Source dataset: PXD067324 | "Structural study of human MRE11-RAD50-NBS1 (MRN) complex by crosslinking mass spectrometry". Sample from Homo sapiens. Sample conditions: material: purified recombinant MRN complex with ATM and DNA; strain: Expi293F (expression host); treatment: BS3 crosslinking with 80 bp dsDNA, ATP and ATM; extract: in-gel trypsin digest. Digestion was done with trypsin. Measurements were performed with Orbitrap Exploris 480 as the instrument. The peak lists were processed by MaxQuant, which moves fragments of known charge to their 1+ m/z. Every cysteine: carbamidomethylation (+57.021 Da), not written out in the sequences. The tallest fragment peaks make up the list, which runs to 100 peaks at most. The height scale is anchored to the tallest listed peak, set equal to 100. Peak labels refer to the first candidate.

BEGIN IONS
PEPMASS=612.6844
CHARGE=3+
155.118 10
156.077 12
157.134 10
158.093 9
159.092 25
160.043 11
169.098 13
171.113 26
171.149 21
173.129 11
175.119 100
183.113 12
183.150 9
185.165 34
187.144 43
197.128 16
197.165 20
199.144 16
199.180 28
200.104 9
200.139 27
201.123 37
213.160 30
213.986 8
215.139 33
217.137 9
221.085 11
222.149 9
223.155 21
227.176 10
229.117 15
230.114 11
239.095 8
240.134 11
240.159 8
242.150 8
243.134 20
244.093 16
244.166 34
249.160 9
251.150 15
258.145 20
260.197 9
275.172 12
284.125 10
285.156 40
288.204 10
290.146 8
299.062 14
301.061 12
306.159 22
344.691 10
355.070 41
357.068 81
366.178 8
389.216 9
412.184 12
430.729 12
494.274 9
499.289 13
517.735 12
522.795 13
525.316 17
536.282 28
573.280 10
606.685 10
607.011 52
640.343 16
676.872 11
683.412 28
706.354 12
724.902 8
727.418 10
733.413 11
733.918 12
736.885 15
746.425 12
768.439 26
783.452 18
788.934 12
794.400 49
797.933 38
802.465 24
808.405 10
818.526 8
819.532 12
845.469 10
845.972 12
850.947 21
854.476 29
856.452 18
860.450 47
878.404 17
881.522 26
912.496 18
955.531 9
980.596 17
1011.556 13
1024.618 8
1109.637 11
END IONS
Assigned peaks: 607.011 (p-NH3 3+) | 797.933 (y13 2+) | 854.476 (y14 2+) | 881.522 (y7) | 768.439 (y6) | 159.092 (Imm-W) | 258.145 (y2-NH3) | 856.452 (b7) | 525.316 (y4) | 980.596 (y8) | 640.343 (y5) | 788.934 (y13-H2O 2+) | 845.972 (y14-NH3 2+) | 733.918 (y12 2+ M+1) | 275.172 (y2) | 676.872 (y11 2+) | 1109.637 (y9) | 733.413 (y12 2+) | 845.469 (b14 2+) | 727.418 (b6) | 606.685 (p-H2O 3+) | 955.531 (b8) | 494.274 (int IKDH) | 366.178 (int DHL) | 724.902 (b12 2+)
Putative IDs:
- KIELGWEVIKDHLQK (confidence 0.99)
PTMs: none; Chemical formula: C85H138N22O23; Calculated monoisotopic mass: 1835.0305 Da; Explained intensity: 23%; Protein: Serine-protein kinase ATM (ATM, Q13315); Residues: 388-402; Order taken from the database: G5-W6